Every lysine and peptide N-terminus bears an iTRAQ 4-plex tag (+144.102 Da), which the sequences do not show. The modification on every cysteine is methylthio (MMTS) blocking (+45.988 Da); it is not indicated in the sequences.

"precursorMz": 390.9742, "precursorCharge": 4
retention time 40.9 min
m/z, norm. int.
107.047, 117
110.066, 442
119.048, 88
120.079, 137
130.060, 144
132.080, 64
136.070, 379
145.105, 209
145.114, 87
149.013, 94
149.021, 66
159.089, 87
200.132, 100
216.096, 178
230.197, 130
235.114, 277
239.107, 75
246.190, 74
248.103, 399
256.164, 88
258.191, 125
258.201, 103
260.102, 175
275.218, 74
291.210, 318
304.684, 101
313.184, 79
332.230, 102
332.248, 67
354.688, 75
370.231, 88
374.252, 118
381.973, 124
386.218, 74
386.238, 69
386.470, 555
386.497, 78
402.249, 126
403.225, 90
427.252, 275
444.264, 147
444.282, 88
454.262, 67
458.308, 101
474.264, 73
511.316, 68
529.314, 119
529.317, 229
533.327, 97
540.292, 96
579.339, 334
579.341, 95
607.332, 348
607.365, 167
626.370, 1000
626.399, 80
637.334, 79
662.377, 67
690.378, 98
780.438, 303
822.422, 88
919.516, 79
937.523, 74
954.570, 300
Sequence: IWYTNIPHTK
Chance of being right: 99%
PTMs: only the fixed ones
Chemical formula: C69[13C]6H113N17[15N]2O17
Calculated monoisotopic mass: 1559.8704 Da
Precursor mass error: -1.7 ppm
Share of listed intensity explained: 37%
Bond coverage: 8 of 9
Neutral mass: 1559.868 Da
Stretches of unproven order: H8-T9
Ions assigned: 291.210 (y1) | 529.317 (y3) | 626.370 (y4) | 370.231 (y5(2+)) | 427.252 (y6(2+)) | 258.191 (b1) | 444.264 (b2) | 607.332 (b3) | 822.422 (b5) | 374.252 (y2-H2O) | 304.684 (y4-H2O(2+)) | 937.523 (y7-NH3) | 230.197 (a1) | 579.341 (a3) | 386.470 (precursor-H2O(4+)) | 159.089 (W immonium)

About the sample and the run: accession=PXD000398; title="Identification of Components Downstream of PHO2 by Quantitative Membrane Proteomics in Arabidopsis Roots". The biological material was derived from Arabidopsis thaliana. The proteins were cleaved with trypsin. MS instrument: TripleTOF 5600.